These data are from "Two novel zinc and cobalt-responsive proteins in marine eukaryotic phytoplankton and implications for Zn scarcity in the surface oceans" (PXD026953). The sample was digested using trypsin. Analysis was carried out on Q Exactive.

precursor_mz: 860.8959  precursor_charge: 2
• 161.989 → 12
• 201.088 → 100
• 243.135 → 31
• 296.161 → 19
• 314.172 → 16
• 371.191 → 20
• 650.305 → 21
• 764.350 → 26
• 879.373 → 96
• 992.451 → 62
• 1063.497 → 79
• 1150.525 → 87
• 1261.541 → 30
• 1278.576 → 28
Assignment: EALEQSAIDNSADETK [99%]
Modifications: none; Calculated mass: 1719.7799 Da; Intensity explained: 98%; Backbone bonds with an ion: 9 of 15; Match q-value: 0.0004; From protein: CCT-beta (THAPSDRAFT_33432, B8C0D6); Order taken from the database: E1-A2, S11-K16
Fragment assignments: 201.088 b2+, 243.135 LE internal, 296.161 b3-H2O+, 314.172 b3+, 371.191 LEQ internal, 650.305 y6+, 764.350 y7+, 879.373 y8+, 992.451 y9+, 1063.497 y10+, 1150.525 y11+, 1261.541 y12-NH3+, 1278.576 y12+